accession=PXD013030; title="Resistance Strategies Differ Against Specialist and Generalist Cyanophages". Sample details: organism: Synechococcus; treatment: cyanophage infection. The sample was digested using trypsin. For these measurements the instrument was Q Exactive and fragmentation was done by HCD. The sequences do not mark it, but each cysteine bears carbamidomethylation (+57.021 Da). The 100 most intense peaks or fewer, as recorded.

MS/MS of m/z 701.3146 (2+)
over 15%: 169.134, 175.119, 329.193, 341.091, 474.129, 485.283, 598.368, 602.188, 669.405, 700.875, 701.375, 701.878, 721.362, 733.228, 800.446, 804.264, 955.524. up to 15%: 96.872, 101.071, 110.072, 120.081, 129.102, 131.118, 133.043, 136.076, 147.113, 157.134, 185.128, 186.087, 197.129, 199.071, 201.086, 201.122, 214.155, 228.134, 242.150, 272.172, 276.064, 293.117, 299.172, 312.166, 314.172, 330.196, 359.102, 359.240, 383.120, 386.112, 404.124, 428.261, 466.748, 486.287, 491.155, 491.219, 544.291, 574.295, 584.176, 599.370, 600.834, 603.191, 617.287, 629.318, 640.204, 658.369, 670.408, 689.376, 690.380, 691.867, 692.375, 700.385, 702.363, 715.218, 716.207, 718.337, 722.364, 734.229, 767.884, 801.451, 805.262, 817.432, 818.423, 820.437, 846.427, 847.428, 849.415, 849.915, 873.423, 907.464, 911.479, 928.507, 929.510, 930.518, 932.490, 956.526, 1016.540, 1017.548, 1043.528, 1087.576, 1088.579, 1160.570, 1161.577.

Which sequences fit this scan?
(pyro)-QSCDQMAIGVGPR (prob. 0.99)

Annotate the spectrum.
101.071 → imm(Q)
133.043 → imm(C(cam))
157.134 → AI-CO internal
175.119 → y1
185.128 → AI internal
199.071 → b2
242.150 → AIG internal
272.172 → y2
276.064 → CD internal
312.166 → y3-NH3
329.193 → y3
330.196 → y3 isotope
341.091 → b3-H2O
359.102 → b3
404.124 → CDQ internal
428.261 → y4
474.129 → b4
485.283 → y5
486.287 → y5 isotope
491.155 → SCDQ internal
584.176 → b5-H2O
598.368 → y6
599.370 → y6 isotope
602.188 → b5
603.191 → b5 isotope
669.405 → y7
670.408 → y7 isotope
715.218 → b6-H2O
716.207 → b6-NH3
733.228 → b6
734.229 → b6 isotope
800.446 → y8
801.451 → y8 isotope
804.264 → b7
805.262 → b7 isotope
911.479 → y9-NH3
928.507 → y9
929.510 → y9 isotope
930.518 → y9 2nd isotope
1043.528 → y10

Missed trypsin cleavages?
Zero missed sites.

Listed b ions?
b2, b3, b4, b5, b6 and b7.

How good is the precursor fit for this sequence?
The expected m/z is 701.3161, making the error -2.2 ppm.